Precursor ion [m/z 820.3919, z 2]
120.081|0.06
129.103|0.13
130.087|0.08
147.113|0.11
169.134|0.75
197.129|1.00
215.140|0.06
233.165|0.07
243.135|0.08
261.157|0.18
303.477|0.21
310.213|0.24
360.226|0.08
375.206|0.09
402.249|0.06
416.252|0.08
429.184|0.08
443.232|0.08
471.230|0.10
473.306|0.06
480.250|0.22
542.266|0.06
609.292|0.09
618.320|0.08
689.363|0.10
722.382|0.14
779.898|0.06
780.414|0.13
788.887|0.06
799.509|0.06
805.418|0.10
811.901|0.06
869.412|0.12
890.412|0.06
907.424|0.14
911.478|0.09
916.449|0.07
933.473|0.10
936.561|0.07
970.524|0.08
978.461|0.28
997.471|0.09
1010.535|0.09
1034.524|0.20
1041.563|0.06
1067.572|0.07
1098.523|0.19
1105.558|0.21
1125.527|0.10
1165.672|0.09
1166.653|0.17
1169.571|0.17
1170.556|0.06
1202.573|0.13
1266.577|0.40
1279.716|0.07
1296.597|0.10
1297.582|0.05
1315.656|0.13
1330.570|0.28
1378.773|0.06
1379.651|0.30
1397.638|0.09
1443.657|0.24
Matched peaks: 402.249: y4 | 618.320: y6 +SE | 689.363: y7 +A | 907.424: y8 +W(diox) | 978.461: y9 +A | 1125.527: y10 +F | 1296.597: y12 +GN | 1397.638: y13 +T | 243.135: b2 +LE | 890.412: y8-NH3 | 1379.651: y13-H2O | 215.140: a2 | 120.081: imm F
Leading candidate: LETGNFAW(diox)ASEGVAR [fairly high]
Backbone bonds with an ion: 8 of 14
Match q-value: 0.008
Source protein: Small ribosomal subunit protein eS8 (RpS8, Q8MLY8)
Protein positions: 60-74
Organism: Drosophila melanogaster
Observed mass: 1638.769 Da

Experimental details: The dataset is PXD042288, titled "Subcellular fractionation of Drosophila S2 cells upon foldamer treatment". The sample is from Drosophila melanogaster. Experimental condition: material: cultured cells; medium: Schneider's Drosophila medium; time: 48 h. Digest: trypsin. Spectra were recorded on Q Exactive HF using HCD fragmentation.